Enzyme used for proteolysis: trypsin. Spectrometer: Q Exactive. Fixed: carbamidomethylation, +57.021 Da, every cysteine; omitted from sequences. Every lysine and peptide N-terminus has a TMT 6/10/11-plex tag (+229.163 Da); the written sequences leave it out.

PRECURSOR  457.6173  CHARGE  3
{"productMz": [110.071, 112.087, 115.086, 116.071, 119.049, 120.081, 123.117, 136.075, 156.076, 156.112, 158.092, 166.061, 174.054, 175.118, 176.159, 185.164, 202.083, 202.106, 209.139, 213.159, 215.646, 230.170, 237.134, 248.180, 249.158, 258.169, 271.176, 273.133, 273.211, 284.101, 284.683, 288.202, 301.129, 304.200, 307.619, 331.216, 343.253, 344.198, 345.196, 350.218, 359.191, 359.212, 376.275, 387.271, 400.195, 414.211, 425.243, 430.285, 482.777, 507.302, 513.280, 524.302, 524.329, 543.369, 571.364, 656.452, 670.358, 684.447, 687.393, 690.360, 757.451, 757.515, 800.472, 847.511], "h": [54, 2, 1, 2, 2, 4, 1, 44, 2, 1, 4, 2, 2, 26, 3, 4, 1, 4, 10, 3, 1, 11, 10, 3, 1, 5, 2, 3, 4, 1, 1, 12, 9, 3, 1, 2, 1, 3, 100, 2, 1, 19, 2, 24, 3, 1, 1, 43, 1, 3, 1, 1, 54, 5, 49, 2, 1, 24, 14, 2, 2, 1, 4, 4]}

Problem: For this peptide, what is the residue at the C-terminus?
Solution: Arginine (R).

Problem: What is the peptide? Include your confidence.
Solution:
1. EVLLYHVIR | confident, 99%

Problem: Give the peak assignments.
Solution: 110.071 is immonium H, 112.087 is immonium R-NH3, 136.075 is immonium Y, 158.092 is y1-NH3, 175.118 is y1, 185.164 is internal VL-CO, 209.139 is internal HV-CO, 213.159 is internal VL, 230.170 is intact tag, 237.134 is internal HV, 271.176 is y2-NH3, 273.133 is internal YH-CO, 288.202 is y2, 301.129 is internal YH, 331.216 is a1, 344.198 is y5²⁺, 350.218 is internal HVI, 359.212 is b1, 387.271 is y3, 400.195 is internal YHV, 414.211 is internal LYH, 430.285 is a2, 507.302 is y4-NH3, 513.280 is internal LYHV, 524.329 is y4, 543.369 is a3, 571.364 is b3, 656.452 is a4, 684.447 is b4, 687.393 is y5, 800.472 is y6, 847.511 is b5

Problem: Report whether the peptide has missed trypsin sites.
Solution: None present.

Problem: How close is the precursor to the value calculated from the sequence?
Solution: Theory gives m/z 457.6168; the error is then +1.2 ppm.

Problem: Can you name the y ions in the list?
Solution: y1, y2, y3, y4, y5 and y6.